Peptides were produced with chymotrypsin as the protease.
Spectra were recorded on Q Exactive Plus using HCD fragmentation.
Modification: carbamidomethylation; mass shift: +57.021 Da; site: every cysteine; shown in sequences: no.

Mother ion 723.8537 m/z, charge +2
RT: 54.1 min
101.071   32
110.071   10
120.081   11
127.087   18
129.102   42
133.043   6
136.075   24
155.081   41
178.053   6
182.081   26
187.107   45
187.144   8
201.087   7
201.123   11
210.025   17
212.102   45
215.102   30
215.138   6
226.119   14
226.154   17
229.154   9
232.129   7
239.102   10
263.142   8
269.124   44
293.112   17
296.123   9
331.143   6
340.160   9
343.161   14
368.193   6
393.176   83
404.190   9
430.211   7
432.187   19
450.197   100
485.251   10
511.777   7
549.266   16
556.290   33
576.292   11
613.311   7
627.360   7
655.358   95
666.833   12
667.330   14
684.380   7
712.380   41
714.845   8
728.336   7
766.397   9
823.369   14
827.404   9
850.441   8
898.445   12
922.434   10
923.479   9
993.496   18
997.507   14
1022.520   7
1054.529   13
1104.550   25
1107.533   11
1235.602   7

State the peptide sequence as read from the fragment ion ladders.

Precursor at m/z 723.8537 and 2+, hence neutral mass 1445.693 Da.

y series, reading in from the C-terminus, initial value water plus a proton (19.018):
y1 182.081: +163.063 = Y
y2 239.102: +57.021 = G
y3 296.123: +57.021 = G
y4 393.176: +97.053 = P
y5 450.197: +57.021 = G
y6 549.266: +99.069 = V
y? 1104.550: +555.284 = an unresolved gap
Difference between MH+ and the last y ion: 342.15 = an unresolved gap

From the N-terminus, the b series, with one proton (1.007) as its origin:
b2 215.102: +214.095 = possibly D + V
b3 343.161: +128.059 = Q
b? 728.336: +385.175 = an unresolved gap
b? 827.404: +99.068 = V
b? 898.445: +71.041 = A
b? 997.507: +99.062 = V
b? 1054.529: +57.022 = G

Sequence with mass gaps: (214.095 Da)Q(385.175 Da)VAVGPGGY.

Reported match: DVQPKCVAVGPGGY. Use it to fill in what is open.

214.095 = DV (calculated 214.095)
385.175 = PKC(cam) (calculated 385.178)
Calculated mass 1445.697 Da; observed 1445.693 Da.

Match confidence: 99%
Fragment assignments:
mz,ion
101.071,immonium Q
133.043,immonium C(cam)
136.075,immonium Y
182.081,y1
187.107,a2
212.102,int GPG
215.102,b2
239.102,y2
269.124,int GPGG
296.123,y3
331.143,int CVA
343.161,b3
393.176,y4
430.211,int CVAV
450.197,y5
485.251,int PKCV
549.266,y6
556.290,int PKCVA
576.292,b11^2
655.358,int PKCVAV
714.845,parent-H2O^2
728.336,b6
827.404,b7
898.445,b8
997.507,b9
1054.529,b10
1104.550,y11